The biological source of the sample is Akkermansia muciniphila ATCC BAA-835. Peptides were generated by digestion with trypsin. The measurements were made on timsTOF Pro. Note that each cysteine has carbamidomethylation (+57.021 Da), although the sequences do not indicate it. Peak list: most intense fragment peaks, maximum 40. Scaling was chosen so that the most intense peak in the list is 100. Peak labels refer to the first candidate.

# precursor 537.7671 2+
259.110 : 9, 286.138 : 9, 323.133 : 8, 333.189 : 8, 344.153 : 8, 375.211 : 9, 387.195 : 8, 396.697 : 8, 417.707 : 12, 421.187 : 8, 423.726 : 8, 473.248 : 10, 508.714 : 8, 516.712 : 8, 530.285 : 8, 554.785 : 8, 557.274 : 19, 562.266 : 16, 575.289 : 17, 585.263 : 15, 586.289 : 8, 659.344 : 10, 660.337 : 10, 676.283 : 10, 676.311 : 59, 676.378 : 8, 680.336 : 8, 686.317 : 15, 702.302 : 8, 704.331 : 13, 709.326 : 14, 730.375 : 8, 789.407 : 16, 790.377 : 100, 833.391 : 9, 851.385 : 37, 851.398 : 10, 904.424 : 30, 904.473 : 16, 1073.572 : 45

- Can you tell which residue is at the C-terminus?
  Arginine [R].

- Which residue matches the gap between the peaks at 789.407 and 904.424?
  A residue mass of 115.027, that of aspartate (D), matches the observed gap of 115.017.

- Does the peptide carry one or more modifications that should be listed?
  None.

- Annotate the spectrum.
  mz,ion
562.266,y4
676.311,y5
789.407,y6
904.424,y7
286.138,b3

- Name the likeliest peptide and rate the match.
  {"VADINWNSR": "confident"}

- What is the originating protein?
  Glycosyl transferase group 1 (Amuc_2088, B2UPL9), residues 326 to 334.